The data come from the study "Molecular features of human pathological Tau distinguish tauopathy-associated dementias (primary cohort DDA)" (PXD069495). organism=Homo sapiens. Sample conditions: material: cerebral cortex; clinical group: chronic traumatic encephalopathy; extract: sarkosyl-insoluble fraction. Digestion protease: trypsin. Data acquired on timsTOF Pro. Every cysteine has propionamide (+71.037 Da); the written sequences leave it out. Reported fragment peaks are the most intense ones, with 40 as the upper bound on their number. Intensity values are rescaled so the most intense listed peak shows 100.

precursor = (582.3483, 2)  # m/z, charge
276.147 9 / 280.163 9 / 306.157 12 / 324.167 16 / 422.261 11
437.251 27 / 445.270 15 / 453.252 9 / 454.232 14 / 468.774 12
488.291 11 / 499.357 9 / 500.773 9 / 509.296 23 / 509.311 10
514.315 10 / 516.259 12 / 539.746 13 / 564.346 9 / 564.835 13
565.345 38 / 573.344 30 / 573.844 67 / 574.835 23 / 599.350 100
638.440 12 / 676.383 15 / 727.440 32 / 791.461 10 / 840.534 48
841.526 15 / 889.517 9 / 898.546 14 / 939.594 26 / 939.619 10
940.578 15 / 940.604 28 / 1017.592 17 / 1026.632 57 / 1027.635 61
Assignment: HSVLKPQVQK
Confidence: high, 99%
Not ruled out: none
Modified residues: none | Mass error: -0.2 ppm | Intensity explained: 70% | Protein's organism: Homo sapiens | Precursor neutral mass: 1162.682 Da | Order taken from the database: P6-V8
Assigned peaks:
- 306.157: b3-H2O
- 324.167: b3
- 437.251: b4
- 445.270: b8++
- 500.773: b9-NH3++
- 509.296: b9++
- 565.345: b5
- 573.344: precursor-H2O++
- 573.844: precursor-NH3++
- 599.350: y5
- 727.440: y6
- 840.534: y7
- 889.517: b8
- 939.594: y8
- 940.604: y8 isotope
- 1017.592: b9
- 1026.632: y9
- 1027.635: y9 isotope